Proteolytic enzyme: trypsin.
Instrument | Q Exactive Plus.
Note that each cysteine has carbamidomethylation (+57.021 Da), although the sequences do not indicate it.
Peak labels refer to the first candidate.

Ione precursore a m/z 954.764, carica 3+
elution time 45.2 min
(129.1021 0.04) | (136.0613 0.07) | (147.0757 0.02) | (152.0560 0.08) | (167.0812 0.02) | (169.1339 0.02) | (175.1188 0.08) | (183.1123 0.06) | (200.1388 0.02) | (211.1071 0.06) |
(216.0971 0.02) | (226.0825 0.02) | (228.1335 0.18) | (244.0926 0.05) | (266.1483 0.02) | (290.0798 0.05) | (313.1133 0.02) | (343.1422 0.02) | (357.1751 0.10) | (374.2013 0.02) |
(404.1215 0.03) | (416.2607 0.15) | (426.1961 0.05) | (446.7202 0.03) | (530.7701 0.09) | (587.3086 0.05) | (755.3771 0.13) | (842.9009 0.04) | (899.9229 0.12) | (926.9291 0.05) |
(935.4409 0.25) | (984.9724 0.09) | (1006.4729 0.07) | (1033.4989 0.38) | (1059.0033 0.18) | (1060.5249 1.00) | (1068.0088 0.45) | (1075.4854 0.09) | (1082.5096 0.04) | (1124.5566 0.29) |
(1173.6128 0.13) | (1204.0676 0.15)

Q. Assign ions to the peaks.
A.
ion	m/z
y1 +R	175.12
y3 +LQ	416.26
y4^2+ +D	266.15
y6 +SH	755.38
y7^2+ +H	446.72
y9 +PA	1060.52
y9^2+	530.77
y10 +L	1173.61
y10^2+	587.31
y14^2+	842.90
y15^2+ +N	899.92
y16^2+ +A	935.44
y17^2+ +V	984.97
y18^2+ +P	1033.50
b2 +LN	228.13
b3 +E	357.18
y16-17^2+	926.93
y19-98^2+	1068.01
y20-98^2+	1124.56
b2-17	211.11
a2	200.14
internal NE-28	216.10
internal NE-18	226.08
internal NE	244.09
internal EC	290.08
internal NEC	404.12

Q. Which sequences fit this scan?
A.
  LNECIS(ph)PVANEMNHLPAHSHDLQR (0.99)

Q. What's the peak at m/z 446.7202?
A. The peak at m/z 446.7202 belongs to y7^2+, i.e. the last 7 residues (HSHDLQR), charge 2+.

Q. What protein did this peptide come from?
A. Nuclear autoantigen Sp-100 (SP100, P23497), residues 13 to 36.

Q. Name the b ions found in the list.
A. b2 and b3.